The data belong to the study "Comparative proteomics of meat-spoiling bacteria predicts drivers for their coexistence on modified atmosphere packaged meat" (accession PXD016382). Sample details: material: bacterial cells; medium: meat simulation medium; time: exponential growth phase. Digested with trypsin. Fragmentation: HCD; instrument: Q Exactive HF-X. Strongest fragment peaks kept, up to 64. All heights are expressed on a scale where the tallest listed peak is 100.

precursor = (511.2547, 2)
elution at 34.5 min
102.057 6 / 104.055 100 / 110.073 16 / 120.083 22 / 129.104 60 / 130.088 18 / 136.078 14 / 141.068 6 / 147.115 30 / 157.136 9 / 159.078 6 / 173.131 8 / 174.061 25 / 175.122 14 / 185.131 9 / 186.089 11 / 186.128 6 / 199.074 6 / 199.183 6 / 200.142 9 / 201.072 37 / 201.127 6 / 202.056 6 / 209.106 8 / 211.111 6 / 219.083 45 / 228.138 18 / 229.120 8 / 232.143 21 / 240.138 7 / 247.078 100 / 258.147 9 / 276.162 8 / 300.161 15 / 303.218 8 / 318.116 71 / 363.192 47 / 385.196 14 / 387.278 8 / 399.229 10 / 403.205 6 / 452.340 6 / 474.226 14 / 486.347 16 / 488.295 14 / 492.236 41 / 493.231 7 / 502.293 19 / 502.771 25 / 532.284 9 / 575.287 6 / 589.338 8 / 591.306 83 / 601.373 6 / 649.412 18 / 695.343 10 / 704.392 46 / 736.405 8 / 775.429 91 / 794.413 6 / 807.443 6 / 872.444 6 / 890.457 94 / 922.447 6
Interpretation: MDALVESEK
ID confidence: 99%
Modified residues: none; Elemental formula: C42H72N10O17S; Monoisotopic mass: 1020.4798 Da; Share of listed intensity explained: 67%; Cleavages seen: 8 of 8; Protein match: Small ribosomal subunit protein uS19 (rpsS, A0A2R7ZUA7); Position in protein: 19-27; Protein's organism: Carnobacterium divergens; Order not fixed by the main ion series: none
Assignments: immonium E (102.057), immonium M (104.055), y1-H2O (129.104), y1-NH3 (130.088), y1 (147.115), int AL-CO (157.136), int AL (185.131), int VE-CO (201.127), int VE-H2O (211.111), a2 (219.083), int VE (229.120), b2 (247.078), y2-H2O (258.147), y2 (276.162), int DAL (300.161), b3 (318.116), y3 (363.192), int DALV (399.229), y4-H2O (474.226), y4 (492.236), y5 (591.306), y6 (704.392), y7 (775.429), y8-H2O (872.444), y8 (890.457)